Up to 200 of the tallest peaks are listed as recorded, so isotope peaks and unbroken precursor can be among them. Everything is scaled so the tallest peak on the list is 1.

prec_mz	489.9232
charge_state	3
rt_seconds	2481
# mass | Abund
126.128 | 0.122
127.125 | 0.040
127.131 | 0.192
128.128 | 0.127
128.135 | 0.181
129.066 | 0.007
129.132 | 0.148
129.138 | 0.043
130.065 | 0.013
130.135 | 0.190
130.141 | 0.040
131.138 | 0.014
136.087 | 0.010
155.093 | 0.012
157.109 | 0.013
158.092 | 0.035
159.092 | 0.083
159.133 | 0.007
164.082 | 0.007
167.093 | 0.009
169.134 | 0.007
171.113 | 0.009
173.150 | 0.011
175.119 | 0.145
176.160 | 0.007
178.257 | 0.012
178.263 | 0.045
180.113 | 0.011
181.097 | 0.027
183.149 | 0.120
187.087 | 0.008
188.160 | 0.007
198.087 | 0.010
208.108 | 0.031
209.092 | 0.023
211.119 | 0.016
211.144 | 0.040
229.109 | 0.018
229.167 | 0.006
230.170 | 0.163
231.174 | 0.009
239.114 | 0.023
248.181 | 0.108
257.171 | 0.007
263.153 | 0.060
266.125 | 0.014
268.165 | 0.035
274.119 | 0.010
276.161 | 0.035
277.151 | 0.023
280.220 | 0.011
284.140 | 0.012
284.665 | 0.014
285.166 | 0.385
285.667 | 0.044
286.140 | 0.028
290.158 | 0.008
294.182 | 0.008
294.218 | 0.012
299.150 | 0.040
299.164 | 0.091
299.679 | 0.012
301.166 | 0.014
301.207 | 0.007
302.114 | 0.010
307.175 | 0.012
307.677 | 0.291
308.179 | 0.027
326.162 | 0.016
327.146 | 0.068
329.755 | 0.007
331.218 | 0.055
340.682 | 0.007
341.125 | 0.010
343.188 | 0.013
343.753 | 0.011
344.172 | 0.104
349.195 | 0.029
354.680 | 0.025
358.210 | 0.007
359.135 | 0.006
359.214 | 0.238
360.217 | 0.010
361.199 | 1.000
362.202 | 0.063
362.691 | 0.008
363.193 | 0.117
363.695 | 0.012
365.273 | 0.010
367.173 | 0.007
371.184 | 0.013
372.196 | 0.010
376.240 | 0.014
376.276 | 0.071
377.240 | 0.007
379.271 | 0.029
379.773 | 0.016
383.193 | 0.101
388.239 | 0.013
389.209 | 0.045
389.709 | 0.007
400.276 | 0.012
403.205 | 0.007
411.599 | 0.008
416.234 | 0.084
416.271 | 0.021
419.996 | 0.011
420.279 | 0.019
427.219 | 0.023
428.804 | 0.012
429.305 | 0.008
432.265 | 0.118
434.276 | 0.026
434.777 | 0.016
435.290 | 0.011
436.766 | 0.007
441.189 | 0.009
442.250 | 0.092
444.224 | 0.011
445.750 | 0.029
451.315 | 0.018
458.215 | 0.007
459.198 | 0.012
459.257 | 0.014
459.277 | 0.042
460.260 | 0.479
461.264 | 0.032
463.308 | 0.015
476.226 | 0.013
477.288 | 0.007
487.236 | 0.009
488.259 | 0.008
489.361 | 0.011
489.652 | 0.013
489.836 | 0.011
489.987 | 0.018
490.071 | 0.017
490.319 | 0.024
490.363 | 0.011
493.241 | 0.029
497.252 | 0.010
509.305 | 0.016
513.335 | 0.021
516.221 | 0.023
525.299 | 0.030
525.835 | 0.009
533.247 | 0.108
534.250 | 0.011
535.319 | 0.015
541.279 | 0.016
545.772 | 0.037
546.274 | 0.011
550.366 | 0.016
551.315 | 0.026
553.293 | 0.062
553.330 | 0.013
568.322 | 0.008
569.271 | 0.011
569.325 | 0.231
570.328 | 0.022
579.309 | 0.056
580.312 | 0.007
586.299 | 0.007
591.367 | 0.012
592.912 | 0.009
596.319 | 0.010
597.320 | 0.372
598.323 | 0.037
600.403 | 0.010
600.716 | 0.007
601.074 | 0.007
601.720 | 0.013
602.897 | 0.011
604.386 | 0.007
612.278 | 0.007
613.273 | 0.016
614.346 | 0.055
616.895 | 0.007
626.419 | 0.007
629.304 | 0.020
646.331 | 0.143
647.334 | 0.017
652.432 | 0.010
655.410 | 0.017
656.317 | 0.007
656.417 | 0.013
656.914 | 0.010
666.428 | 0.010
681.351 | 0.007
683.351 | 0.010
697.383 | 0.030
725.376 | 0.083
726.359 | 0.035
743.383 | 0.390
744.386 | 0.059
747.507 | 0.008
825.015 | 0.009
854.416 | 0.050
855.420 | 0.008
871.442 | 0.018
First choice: (tmt)-ETHQPLGDWR (very high)
Elemental formula: C62[13C]4H99N18[15N]O19 | Precursor mass error: +0.6 ppm | Order not fixed by the main ion series: none
Peak labels:
- 175.119: y1
- 361.199: y2
- 476.226: y3
- 533.247: y4
- 646.331: y5
- 743.383: y6
- 372.196: y6^2
- 871.442: y7
- 359.214: b1
- 460.260: b2
- 597.320: b3
- 299.164: b3^2
- 725.376: b4
- 363.193: b4^2
- 157.109: y1-18
- 158.092: y1-17
- 343.188: y2-18
- 344.172: y2-17
- 458.215: y3-18
- 459.198: y3-17
- 516.221: y4-17
- 629.304: y5-17
- 726.359: y6-17
- 854.416: y7-17
- 427.219: y7-18^2
- 442.250: b2-18
- 579.309: b3-18
- 290.158: b3-18^2
- 354.680: b4-17^2
- 403.205: b5-17^2
- 459.257: b6-18^2
- 488.259: b7-17^2
- 545.772: b8-17^2
- 331.218: a1
- 432.265: a2
- 569.325: a3
- 697.383: a4
- 171.113: LG internal
- 183.149: PL-28 internal
- 211.119: TH-28 internal
- 211.144: PL internal
- 239.114: TH internal
- 266.125: HQ internal
- 268.165: PLG internal
- 274.119: DW-28 internal
- 286.140: LGD internal
- 302.114: DW internal
- 359.135: GDW internal
- 367.173: THQ internal
- 383.193: PLGD internal
- 569.271: PLGDW internal
- 159.092: imm. W
- 230.170: cleaved tag
- 126.128: reporter ion
- 127.125: reporter ion
- 127.131: reporter ion
- 128.128: reporter ion
- 128.135: reporter ion
- 129.132: reporter ion
- 129.138: reporter ion
- 130.135: reporter ion
- 130.141: reporter ion
- 131.138: reporter ion
- 231.174: cleaved tag M+1
- 360.217: b1 M+1
- 362.202: y2 M+1
- 363.695: b4^2 M+1
- 461.264: b2 M+1
- 534.250: y4 M+1
- 546.274: b8-17^2 M+1
- 570.328: a3 M+1
- 580.312: b3-18 M+1
- 598.323: b3 M+1
- 647.334: y5 M+1
- 744.386: y6 M+1
- 855.420: y7-17 M+1

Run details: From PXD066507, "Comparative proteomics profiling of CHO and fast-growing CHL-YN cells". The biological material was derived from Cricetulus griseus. The proteins underwent trypsin digestion. Instrument and fragmentation method: Orbitrap Fusion Lumos, HCD.